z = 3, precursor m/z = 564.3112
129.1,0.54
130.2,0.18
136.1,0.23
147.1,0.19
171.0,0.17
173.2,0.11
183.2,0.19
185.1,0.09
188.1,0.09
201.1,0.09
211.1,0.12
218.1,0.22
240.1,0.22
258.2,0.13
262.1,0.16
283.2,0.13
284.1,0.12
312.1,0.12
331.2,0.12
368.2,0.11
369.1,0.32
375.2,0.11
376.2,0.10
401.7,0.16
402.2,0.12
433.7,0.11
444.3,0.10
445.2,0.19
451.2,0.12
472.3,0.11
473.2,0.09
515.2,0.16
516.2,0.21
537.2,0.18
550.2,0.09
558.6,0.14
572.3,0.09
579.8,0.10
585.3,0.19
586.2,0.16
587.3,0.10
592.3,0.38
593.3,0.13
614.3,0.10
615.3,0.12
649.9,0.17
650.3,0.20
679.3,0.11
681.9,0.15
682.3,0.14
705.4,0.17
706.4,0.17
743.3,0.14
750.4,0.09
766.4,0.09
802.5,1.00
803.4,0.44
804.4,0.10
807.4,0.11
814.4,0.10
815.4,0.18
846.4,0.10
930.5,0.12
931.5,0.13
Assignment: QSLGM[+15.9949]VEKPIFNLAK, confident, 99%
Monoisotopic mass: 1689.9124 Da
Error: -0.4 ppm
Bonds covered: 10 of 14
Source protein: Uncharacterized protein (Tery_3815, Q10Y15)
Measured neutral mass: 1689.912 Da
Peak assignments: 147.1 is y1, 218.1 is y2, 331.2 is y3, 445.2 is y4, 592.3 is y5, 705.4 is y6, 802.5 is y7, 401.7 is y7^2, 930.5 is y8, 579.8 is y10^2, 681.9 is y12^2, 550.2 is b10^2, 129.1 is y1-18, 201.1 is y2-17, 312.1 is b3-17, 368.2 is b4-18, 369.1 is b4-17, 515.2 is b5-18, 516.2 is b5-17, 614.3 is b6-18, 743.3 is b7-18, 188.1 is a2, 558.6 is precursor-18^3, 593.3 is y5 M+1, 803.4 is y7 M+1

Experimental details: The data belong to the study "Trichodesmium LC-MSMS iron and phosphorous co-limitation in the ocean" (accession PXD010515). The sample was prepared from Trichodesmium erythraeum IMS101. Experimental condition: strain: IMS101. Proteins were subjected to digestion with trypsin. Measurements were performed with Orbitrap Fusion as the instrument. MS2 resolution: low (0.5 m/z tolerance).